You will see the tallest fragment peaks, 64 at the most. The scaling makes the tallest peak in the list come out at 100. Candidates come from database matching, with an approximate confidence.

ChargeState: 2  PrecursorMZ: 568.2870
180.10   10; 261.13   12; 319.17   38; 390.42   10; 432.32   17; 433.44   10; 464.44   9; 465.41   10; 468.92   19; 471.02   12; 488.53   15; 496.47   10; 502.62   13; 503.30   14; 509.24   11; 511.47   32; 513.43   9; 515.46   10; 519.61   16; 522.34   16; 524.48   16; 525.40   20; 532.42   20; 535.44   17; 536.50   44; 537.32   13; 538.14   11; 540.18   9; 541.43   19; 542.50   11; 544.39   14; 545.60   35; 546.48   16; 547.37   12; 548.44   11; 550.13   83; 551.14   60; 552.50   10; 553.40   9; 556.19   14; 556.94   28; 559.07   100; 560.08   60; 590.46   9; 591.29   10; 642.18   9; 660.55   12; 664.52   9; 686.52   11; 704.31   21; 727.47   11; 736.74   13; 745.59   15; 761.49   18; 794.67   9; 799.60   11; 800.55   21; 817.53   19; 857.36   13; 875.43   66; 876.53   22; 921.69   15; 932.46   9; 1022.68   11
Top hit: IM[Oxidation]NTDILN[Deamidated]GK
Conf.: confident
PTMs: oxidation on M2 and deamidation on N8
Error: +0.3 ppm
Intensity explained: 34%
Cleavages seen: 8 of 9
Interpreted peaks:
precursor-H2O++ 559.07
y8 875.43
y3 319.17
y5 545.60
y8 13C 876.53
b7-NH3 800.55
b6 704.31
b7 817.53
y7 761.49
y4 432.32
y5 13C 546.48
b2 261.13
y6 660.55
y9 1022.68
b5 591.29
b8 932.46

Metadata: Organism: Clostridioides difficile 050-P50-2011. The study examines how Clostridioides difficile adapts to iron limitation and what role the ferric uptake regulator Fur plays, using transcriptomics, proteomics and metabolomics. Wild type and a fur mutant were grown in minimal medium with low (0.2 µM) or high (15 µM) iron and harvested in exponential phase. Cells lysed by sonication in urea/thiourea/CHAPS buffer, acetone precipitation, SDS-PAGE with lanes cut into 10 slices, in-gel trypsin digestion; nanoLC (self-packed C18, 80 min acetic acid/acetonitrile gradient) on an Orbitrap Elite. Sample conditions: material: cells (cytoplasmic proteome); genotype: wild type; treatment: low iron; dose: 0.2 µM iron; time: exponential growth phase; medium: Clostridium difficile minimal medium (CDMM). Digestion of the proteins employed trypsin. Instrument = LTQ Orbitrap Elite; fragmentation = CID. Fragments were measured at unit resolution, so match them within 0.5 m/z.